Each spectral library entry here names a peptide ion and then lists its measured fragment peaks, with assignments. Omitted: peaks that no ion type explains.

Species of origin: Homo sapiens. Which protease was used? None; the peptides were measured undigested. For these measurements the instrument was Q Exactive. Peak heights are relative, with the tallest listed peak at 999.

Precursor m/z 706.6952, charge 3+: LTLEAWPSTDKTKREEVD
159.0917/55 [imm(W)]  187.1442/123 [a2]  197.1286/57 [b2-H2O]  215.1393/113 [b2]  243.1335/54 [int(LE)]  310.2115/32 [b3-H2O]  314.1720/48 [int(LEA)]  344.1835/19 [int(TLE)]
401.1653/19 [int(PSTD)]  415.2192/20 [int(TLEA)]  647.2983/20 [y5]  654.3283/18 [y11(2+)]  787.3761/35 [y13-NH3(2+)]  876.4403/21 [y7]  1004.5316/48 [y8]  1307.6277/51 [y11]
1386.6884/91 [y12-H2O]  1404.6949/999 [y12]  1590.7708/260 [y13]  1661.8134/239 [y14]  1772.8414/155 [y15-H2O]  1790.8470/275 [y15]  1903.9435/280 [y16]  2004.9822/121 [y17]
Probability correct: 99%